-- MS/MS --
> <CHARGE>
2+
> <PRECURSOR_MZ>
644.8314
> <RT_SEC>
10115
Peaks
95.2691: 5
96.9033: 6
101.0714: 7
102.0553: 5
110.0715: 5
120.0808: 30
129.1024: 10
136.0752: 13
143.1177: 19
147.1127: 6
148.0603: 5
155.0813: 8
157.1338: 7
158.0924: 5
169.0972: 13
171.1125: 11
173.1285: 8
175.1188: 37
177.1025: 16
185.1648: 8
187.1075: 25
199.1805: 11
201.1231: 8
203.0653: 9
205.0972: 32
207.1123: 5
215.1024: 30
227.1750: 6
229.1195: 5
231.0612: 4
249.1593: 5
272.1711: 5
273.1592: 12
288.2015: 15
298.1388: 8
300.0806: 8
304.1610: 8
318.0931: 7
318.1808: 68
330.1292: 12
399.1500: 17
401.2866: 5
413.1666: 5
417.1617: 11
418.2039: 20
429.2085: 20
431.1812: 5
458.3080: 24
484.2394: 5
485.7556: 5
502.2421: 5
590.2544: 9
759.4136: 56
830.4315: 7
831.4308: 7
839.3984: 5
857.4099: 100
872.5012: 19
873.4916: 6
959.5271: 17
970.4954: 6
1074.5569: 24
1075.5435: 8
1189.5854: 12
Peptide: VDDSIDWGILR
Confidence: 0.99
Alternative assignments: none
PTMs: none; Share of listed intensity explained: 36%; Backbone bonds with an ion: 9 of 10; Order not fixed by the main ion series: D6-W7
Explained peaks:
y1+ +R	175.1188
y2+ +L	288.2015
y3+ +I	401.2866
y4+ +G	458.3080
y6+ +DW	759.4136
y7+ +I	872.5012
y8+ +S	959.5271
y9+ +D	1074.5569
y10+ +D	1189.5854
b2+ +VD	215.1024
b3+ +D	330.1292
b4+ +S	417.1617
y1-NH3+	158.0924
b4-H2O+	399.1500
a2+	187.1075
int DDS-H2O	300.0806
int DDS	318.0931

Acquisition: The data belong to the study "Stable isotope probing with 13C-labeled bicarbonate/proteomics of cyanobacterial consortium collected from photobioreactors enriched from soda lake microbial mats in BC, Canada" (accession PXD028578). Sample source (organism): Phormidium sp. OSCR. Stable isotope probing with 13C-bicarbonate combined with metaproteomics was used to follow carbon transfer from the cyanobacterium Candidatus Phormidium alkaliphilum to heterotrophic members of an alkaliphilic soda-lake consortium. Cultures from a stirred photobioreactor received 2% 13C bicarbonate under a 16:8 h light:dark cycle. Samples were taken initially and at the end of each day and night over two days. Sample conditions: material: cell pellet; treatment: 13C-bicarbonate (2% 13C); setting: stirred photobioreactor, 16:8 h light:dark. The digest was prepared with trypsin. Recorded with HCD fragmentation (instrument: Q Exactive).